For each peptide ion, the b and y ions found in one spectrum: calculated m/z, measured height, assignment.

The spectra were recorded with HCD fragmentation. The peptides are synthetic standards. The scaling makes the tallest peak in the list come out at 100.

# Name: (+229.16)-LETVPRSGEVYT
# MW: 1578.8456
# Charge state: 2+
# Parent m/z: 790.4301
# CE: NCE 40
ProductMz	I	ion
283.129	15	y2
343.254	46	b1
463.287	12	b6++
472.297	37	b2
573.345	51	b3
599.835	56	b9++
649.369	18	b10++
672.413	100	b4
730.901	21	b11++
908.447	43	y8
1007.516	18	y9
1108.563	30	y10
1237.606	24	y11
//

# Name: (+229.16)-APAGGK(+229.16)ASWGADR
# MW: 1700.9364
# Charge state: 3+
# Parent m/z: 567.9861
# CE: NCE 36
ProductMz	I	ion
175.119	100	y1
290.146	2	y2
301.207	67	b1
361.183	3	y3
398.260	2	b2
418.204	4	y4
469.297	3	b3
470.803	9	b6++
506.321	10	b7++
526.319	2	b4
549.837	19	b8++
560.309	2	y8++
588.820	2	y9++
604.284	3	y5
617.331	10	y10++
642.877	9	b9++
652.849	6	y11++
671.388	12	b10++
691.316	3	y6
701.375	96	y12++
706.906	7	b11++
762.353	2	y7
764.420	52	b12++
//

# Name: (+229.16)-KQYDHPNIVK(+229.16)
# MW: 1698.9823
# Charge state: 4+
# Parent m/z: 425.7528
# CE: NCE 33
ProductMz	I	ion
376.276	100	y1
400.266	4	y5++
451.240	13	b5++
468.795	2	y6++
475.344	26	y2
486.324	7	b2
499.766	2	b6++
526.309	3	y7++
556.788	43	b7++
588.428	4	y3
607.840	8	y8++
613.330	11	b8++
702.471	3	y4
764.414	7	b4
799.524	15	y5
901.473	5	b5
//

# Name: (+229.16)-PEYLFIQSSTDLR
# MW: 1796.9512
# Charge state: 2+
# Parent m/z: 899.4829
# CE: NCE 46
ProductMz	I	ion
175.119	48	y1
288.203	100	y2
403.230	2	y3
456.266	45	b2
504.278	1	y4
619.329	36	b3
678.342	3	y6
732.413	33	b4
806.400	1	y7
879.481	19	b5
919.484	2	y8
992.565	3	b6
1066.553	1	y9
1179.637	1	y10
//

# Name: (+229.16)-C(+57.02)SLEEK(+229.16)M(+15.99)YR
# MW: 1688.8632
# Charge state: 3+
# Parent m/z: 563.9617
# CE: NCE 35
ProductMz	I	ion
175.119	88	y1
338.182	24	y2
390.201	26	b1
421.741	12	y4++
477.233	46	b2
486.263	21	y5++
590.317	49	b3
603.334	100	b6++
650.842	8	y8++
676.851	19	b7++
719.360	50	b4
758.383	15	b8++
848.402	21	b5
//

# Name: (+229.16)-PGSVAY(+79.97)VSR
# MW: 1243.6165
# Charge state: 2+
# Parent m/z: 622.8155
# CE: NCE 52
ProductMz	I	ion
175.119	100	y1
262.151	26	y2
361.219	10	y3
384.244	15	b2
471.276	62	b3
570.345	58	b4
641.382	52	b5
675.286	5	y5
774.355	2	y6
884.412	3	b6
918.408	2	y8
1070.512	3	b8
//

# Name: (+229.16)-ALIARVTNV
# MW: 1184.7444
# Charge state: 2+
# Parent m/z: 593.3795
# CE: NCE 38
ProductMz	I	ion
118.086	4	y1
232.129	28	y2
301.207	78	b1
333.177	13	y3
377.760	70	b5++
414.291	65	b2
427.295	8	b6++
432.245	2	y4
477.819	23	b7++
527.375	100	b3
534.840	56	b8++
588.346	8	y5
598.413	40	b4
659.383	17	y6
754.514	3	b5
772.468	22	y7
885.552	32	y8
954.630	2	b7
//

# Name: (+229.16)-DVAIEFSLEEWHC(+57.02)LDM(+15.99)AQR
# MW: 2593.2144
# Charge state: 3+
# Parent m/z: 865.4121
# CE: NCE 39
ProductMz	I	ion
175.119	33	y1
303.178	7	y2
345.197	32	b1
374.215	9	y3
444.266	24	b2
515.303	63	b3
521.250	15	y4
523.729	17	y8++
616.769	5	y9++
628.387	72	b4
636.277	5	y5
749.361	10	y6
757.429	100	b5
904.498	29	b6
909.392	21	y7
923.438	4	b13++
991.530	37	b7
1037.493	5	b15++
1046.451	10	y8
1104.614	8	b8
1233.656	17	b9
1362.699	23	b10
//

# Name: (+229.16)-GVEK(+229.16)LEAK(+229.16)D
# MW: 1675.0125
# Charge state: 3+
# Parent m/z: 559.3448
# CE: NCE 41
ProductMz	I	ion
287.192	33	b1
386.260	56	b2
436.784	38	b4++
491.303	41	y2
493.326	22	b5++
515.303	65	b3
557.847	79	b6++
562.340	100	y3
581.366	26	y6++
593.366	25	b7++
645.887	18	y7++
691.382	65	y4
695.421	25	y8++
804.466	56	y5
//